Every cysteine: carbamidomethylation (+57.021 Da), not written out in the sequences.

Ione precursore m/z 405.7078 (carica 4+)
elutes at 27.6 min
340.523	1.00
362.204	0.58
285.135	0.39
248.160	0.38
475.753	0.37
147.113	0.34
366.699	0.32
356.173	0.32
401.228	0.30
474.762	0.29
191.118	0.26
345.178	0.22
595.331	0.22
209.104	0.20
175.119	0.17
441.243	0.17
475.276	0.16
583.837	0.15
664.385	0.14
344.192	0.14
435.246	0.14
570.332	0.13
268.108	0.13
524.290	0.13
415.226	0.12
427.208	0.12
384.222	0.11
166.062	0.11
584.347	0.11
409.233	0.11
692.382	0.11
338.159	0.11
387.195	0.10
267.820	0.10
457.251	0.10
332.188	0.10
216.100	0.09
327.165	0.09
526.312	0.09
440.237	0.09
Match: AFHAALRNS[Phospho]PINTK
Est. probability: 99%
Mods: phosphorylation on S9
Chemical formula: C68H111N22O22P
Calculated mass: 1618.7981 Da
From protein: Actin-related protein 2/3 complex subunit 5-like protein (Arpc5l, Q9D898)
Protein's organism: Mus musculus
Neutral mass: 1618.802 Da
Residues whose order the peaks leave open: A1-H3, A5-R7, S9-I11
Peak annotations: y(1) (147.113), a(2) (191.118), y(2) (248.160), b(3)-H2O (338.159), y(3)-H2O (344.192), y(3)-NH3 (345.178), b(3) (356.173), y(3) (362.204), b(7)^2+ (384.222), b(4) (427.208), b(8)^2+ (441.243), b(9)-H3PO4^2+ (475.753), y(11)-H3PO4^2+ (583.837)

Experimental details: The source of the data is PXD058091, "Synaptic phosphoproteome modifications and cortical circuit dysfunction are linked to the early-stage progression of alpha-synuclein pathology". The sample analysed here came from Mus musculus. Sample conditions: strain: C57; material: sensorimotor cortex homogenate; treatment: monomeric alpha-synuclein (control); time: 3 months post-injection; extract: phosphopeptide enrichment (PolyMAC). The digest was prepared with trypsin. Instrument and fragmentation method: Orbitrap Fusion Lumos, HCD.